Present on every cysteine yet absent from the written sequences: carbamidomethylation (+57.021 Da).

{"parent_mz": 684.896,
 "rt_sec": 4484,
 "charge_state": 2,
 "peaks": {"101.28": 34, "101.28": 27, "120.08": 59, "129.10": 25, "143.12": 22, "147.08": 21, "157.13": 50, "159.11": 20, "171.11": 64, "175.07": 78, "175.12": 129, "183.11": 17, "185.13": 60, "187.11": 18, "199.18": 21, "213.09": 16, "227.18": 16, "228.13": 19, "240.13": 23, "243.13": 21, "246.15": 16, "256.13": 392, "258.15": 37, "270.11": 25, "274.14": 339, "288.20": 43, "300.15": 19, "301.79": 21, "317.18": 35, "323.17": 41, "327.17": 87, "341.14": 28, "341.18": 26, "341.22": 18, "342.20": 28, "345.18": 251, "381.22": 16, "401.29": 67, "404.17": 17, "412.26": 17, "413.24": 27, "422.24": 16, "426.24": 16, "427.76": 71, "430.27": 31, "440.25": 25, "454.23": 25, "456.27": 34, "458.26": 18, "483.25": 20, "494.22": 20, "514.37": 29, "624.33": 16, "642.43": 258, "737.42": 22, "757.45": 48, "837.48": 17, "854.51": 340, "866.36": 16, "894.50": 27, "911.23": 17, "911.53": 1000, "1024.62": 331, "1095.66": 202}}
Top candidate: SSVALGPDQILLR [almost certain]
Calculated monoisotopic mass: 1367.7773 Da | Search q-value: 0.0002 | Source protein: Phospholipid-transporting ATPase IB (Atp8a2, P98200) | Protein's organism: Mus musculus | Measured neutral mass: 1367.777 Da
Peak identities: 143.12 is int VA-CO, 147.08 is a2+, 157.13 is int AL-CO, 159.11 is int SV-CO, 171.11 is int VA, 175.07 is b2+, 175.12 is y1+, 185.13 is int AL, 187.11 is int SV, 199.18 is int IL-CO, 213.09 is int PD, 227.18 is int IL, 240.13 is int SVA-H2O, 246.15 is a3+, 256.13 is b3-H2O+, 258.15 is int SVA, 270.11 is int GPD, 274.14 is b3+, 288.20 is y2+, 317.18 is a4+, 327.17 is b4-H2O+, 341.14 is int PDQ, 345.18 is b4+, 401.29 is y3+, 427.76 is y7++, 430.27 is a5+, 440.25 is b5-H2O+, 454.23 is int PDQI, 456.27 is y8++, 458.26 is b5+, 514.37 is y4+, 642.43 is y5+, 757.45 is y6+, 837.48 is y7-NH3+, 854.51 is y7+, 894.50 is y8-NH3+, 911.53 is y8+, 1024.62 is y9+, 1095.66 is y10+

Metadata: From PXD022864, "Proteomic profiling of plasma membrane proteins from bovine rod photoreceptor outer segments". Organisms in this study: Bos taurus and Mus musculus. Sample conditions: material: retina serial section; section number: 2. The sample was digested using trypsin. Spectra were recorded on Q Exactive HF using HCD fragmentation.